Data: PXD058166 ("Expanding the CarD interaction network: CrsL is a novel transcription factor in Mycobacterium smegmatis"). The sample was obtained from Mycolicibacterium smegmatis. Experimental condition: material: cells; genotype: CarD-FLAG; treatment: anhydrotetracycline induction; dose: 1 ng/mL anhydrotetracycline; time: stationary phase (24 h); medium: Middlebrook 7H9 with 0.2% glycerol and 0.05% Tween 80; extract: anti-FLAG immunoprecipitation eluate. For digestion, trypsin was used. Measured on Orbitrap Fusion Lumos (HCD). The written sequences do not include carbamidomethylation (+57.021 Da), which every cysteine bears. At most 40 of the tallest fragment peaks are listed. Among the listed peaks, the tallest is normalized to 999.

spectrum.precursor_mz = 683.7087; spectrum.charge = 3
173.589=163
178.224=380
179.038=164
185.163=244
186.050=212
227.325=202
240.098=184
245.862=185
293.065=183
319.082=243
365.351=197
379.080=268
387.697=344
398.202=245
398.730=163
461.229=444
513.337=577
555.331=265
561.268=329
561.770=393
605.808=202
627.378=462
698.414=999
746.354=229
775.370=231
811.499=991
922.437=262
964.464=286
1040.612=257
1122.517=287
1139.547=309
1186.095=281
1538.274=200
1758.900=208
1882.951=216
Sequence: QLDGAHVAFAEVIANPIGVK (strong)
Explained intensity: 52%
Bond coverage: 5 of 19
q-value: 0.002
Residues whose order the peaks leave open: Q1-E11, P16-K20
Marked peaks:
- 513.337: y5
- 627.378: y6
- 698.414: y7
- 811.499: y8
- 1139.547: b11
- 775.370: b8-NH3
- 387.697: b8-H2O(2+)
- 922.437: b9-NH3
- 461.229: b9-H2O(2+)
- 1122.517: b11-NH3
- 561.268: b11-H2O(2+)
- 561.770: b11-H2O(2+) isotope